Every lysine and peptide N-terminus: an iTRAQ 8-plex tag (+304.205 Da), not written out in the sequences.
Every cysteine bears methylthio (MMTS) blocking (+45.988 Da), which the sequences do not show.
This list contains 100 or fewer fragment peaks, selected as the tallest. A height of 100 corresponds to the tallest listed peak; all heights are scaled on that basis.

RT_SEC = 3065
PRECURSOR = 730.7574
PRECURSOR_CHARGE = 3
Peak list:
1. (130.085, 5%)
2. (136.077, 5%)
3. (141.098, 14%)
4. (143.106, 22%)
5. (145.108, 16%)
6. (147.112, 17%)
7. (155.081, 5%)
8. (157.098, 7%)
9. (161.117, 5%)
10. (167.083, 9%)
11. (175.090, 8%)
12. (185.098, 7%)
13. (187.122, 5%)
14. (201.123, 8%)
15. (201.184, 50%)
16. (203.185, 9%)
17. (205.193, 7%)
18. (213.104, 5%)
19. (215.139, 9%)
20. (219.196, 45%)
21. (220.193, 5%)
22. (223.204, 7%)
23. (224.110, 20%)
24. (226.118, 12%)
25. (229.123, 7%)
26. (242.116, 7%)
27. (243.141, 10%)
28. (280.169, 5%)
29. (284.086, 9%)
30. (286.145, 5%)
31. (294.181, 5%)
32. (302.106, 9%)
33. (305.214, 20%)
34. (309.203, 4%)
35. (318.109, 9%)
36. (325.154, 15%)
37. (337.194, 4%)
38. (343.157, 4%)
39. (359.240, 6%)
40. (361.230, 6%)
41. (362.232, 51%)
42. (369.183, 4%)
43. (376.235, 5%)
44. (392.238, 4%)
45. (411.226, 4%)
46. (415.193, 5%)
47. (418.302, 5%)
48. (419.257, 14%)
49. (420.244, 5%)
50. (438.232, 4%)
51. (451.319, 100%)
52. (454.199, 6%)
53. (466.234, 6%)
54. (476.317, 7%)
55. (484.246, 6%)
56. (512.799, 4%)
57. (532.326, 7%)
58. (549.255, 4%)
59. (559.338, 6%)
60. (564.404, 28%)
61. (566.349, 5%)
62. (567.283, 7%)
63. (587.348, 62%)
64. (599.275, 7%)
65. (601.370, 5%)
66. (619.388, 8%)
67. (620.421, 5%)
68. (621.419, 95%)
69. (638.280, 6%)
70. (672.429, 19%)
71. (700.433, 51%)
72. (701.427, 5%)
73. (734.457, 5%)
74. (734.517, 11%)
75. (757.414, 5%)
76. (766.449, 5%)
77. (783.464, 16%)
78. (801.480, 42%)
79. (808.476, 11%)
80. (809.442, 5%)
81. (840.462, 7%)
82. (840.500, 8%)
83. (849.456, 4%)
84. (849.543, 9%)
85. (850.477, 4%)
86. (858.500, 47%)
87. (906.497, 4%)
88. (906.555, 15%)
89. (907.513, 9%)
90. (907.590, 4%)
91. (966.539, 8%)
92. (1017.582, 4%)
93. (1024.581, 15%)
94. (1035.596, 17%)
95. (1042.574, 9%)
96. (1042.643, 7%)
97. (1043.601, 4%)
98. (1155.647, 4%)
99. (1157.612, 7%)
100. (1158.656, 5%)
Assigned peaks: 451.319 is y1 | 621.419 is y3 | 587.348 is b3 | 700.433 is b4 | 362.232 is b1 | 858.500 is b6 | 801.480 is b5 | 564.404 is y2 | 305.214 is tag ion | 1035.596 is y7 | 783.464 is b5-H2O | 1024.581 is b8-H2O | 906.555 is y6 | 226.118 is internal PQ | 734.517 is y4 | 1042.574 is b8 | 849.543 is y5 | 215.139 is internal IT | 840.500 is b6-H2O | 201.123 is internal SL | 242.116 is internal GPS | 359.240 is y4-NH3^2 | 155.081 is internal GP | 906.497 is y15-NH3^2 | 1155.647 is b9 | 1017.582 is y7-H2O
First choice: GPQITGPSLEGDLGLK - 0.99
Chemical formula: C83[13C]14H164N24[15N]2O30; Precursor error: -0.6 ppm; Explained intensity: 52%; Cleavages seen: 13 of 15; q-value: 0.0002; Source protein: Neuroblast differentiation-associated protein AHNAK (AHNAK, Q09666); Location: 372-387; Measured neutral mass: 2189.250 Da; Order not fixed by the main ion series: P2-Q3, P7-S8

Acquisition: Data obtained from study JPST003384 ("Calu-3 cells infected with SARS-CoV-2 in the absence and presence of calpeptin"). Taxon: Homo sapiens. Recorded for this sample: strain: Calu-3; material: cells. Proteolysis was carried out with trypsin. The mass spectrometer used for acquisition was TripleTOF 5600.